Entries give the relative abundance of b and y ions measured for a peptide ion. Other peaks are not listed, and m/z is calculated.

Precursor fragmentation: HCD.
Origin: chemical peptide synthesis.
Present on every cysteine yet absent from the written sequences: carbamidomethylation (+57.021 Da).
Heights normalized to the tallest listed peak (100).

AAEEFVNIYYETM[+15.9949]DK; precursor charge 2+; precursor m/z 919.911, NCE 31
1567.698 | 4 y12; 1438.656 | 14 y11;
1291.588 | 30 y10; 1192.519 | 65 y9;
1078.476 | 26 y8; 1037.494 | 1 b9;
965.392 | 98 y7; 884.393 | 3 y14^2;
874.430 | 12 b8; 802.329 | 66 y6;
761.346 | 8 b7; 647.304 | 19 b6;
639.265 | 50 y5; 548.235 | 46 b5;
510.223 | 88 y4; 409.175 | 43 y3;
401.167 | 74 b4; 272.124 | 77 b3;
262.140 | 22 y2; 147.113 | 8 y1;
143.081 | 100 b2

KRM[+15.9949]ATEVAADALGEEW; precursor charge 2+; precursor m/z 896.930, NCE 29
1459.721 | 7 b14; 1330.678 | 8 b13;
1273.657 | 26 b12; 1160.573 | 28 b11;
1089.536 | 36 b10; 1060.495 | 2 y10;
974.509 | 21 b9; 961.426 | 4 y9;
903.472 | 27 b8; 890.389 | 3 y8;
832.435 | 31 b7; 819.352 | 3 y7;
794.885 | 80 b15^2; 733.366 | 21 b6;
730.364 | 69 b14^2; 704.325 | 13 y6;
665.843 | 32 b13^2; 637.332 | 49 b12^2;
633.288 | 21 y5; 604.324 | 5 b5;
580.790 | 100 b11^2; 545.271 | 75 b10^2;
520.204 | 18 y4; 503.276 | 4 b4;
487.758 | 13 b9^2; 463.182 | 5 y3;
452.239 | 10 b8^2; 432.239 | 2 b3;
334.140 | 31 y2; 285.203 | 4 b2;
205.097 | 36 y1

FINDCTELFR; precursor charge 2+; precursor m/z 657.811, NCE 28
1167.546 | 4 y9; 1054.462 | 100 y8;
993.435 | 1 b8; 940.419 | 24 y7;
880.351 | 1 b7; 825.392 | 19 y6;
665.362 | 12 y5; 650.260 | 1 b5;
584.277 | 4 y9^2; 564.314 | 6 y4;
527.735 | 5 y8^2; 490.230 | 3 b4;
470.713 | 1 y7^2; 435.271 | 7 y3;
413.200 | 1 y6^2; 375.203 | 5 b3;
322.187 | 7 y2; 261.160 | 21 b2;
175.119 | 5 y1

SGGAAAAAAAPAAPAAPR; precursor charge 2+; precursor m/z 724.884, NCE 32
1176.648 | 3 y14; 1105.611 | 13 y13;
1034.574 | 27 y12; 963.537 | 36 y11;
938.469 | 1 b13; 892.500 | 40 y10;
867.432 | 1 b12; 821.463 | 38 y9;
796.395 | 1 b11; 750.426 | 100 y8;
699.342 | 5 b10; 653.373 | 2 y7;
628.305 | 15 b9; 582.336 | 4 y6;
557.268 | 20 b8; 511.299 | 17 y5;
486.231 | 22 b7; 415.194 | 23 b6;
414.246 | 1 y4; 344.156 | 20 b5;
343.209 | 2 y3; 273.119 | 13 b4;
272.172 | 7 y2; 202.082 | 8 b3;
175.119 | 1 y1; 145.061 | 1 b2